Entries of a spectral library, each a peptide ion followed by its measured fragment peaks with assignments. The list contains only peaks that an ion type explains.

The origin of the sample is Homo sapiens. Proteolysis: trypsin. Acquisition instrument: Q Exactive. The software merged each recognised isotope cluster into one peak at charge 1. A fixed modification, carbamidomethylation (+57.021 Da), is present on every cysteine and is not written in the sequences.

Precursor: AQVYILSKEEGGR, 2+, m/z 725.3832
(289.160, 1) [y3], (299.170, 3) [b3], (462.232, 2) [b4], (547.248, 3) [y5], (575.317, 2) [b5], (744.358, 1) [y7-H2O], (762.371, 7) [y7], (875.455, 8) [y8], (988.542, 3) [y9], (1151.605, 9) [y10]
(1250.671, 7) [y11], (1449.764, 100) [precursor]
How sure: confident